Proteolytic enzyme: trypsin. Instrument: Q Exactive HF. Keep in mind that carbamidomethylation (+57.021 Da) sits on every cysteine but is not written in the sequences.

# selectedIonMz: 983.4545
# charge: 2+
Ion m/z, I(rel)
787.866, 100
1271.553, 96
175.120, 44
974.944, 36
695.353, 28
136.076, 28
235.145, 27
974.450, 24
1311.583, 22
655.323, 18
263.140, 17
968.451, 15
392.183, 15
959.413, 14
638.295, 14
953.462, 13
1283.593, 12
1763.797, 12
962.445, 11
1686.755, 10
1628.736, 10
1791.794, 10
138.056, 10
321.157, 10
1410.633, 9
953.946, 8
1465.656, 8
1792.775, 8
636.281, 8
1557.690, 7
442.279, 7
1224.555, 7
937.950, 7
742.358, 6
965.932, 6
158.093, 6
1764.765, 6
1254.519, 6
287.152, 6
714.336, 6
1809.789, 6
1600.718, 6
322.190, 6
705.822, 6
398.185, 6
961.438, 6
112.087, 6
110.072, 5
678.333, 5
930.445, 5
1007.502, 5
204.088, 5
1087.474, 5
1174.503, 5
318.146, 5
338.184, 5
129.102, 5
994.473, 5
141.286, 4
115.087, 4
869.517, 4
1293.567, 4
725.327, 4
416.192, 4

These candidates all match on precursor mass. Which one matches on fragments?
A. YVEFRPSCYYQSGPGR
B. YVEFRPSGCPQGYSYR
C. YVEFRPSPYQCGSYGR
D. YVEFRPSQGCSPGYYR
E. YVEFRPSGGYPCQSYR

D, peptide YVEFRPSQGCSPGYYR.

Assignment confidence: almost certain
Explained peaks:
175.120 y1
338.184 y2
655.323 y5
742.358 y6
959.413 y8
1087.474 y9
1174.503 y10
1271.553 y11
636.281 y11++
714.336 y12++
787.866 y13++
263.140 b2
392.183 b3
695.353 b5
1007.502 b8
1224.555 b10
1311.583 b11
1465.656 b13
1628.736 b14
1791.794 b15
158.093 y1-NH3
321.157 y2-NH3
638.295 y5-NH3
725.327 y6-NH3
1254.519 y11-NH3
1410.633 y12-NH3
705.822 y12-NH3++
1557.690 y13-NH3
1686.755 y14-NH3
678.333 b5-NH3
1293.567 b11-H2O
235.145 a2
1283.593 a11
1763.797 a15
974.450 prec-H2O++
974.944 prec-NH3++
318.146 PGY internal
112.087 imm R-NH3
136.076 imm Y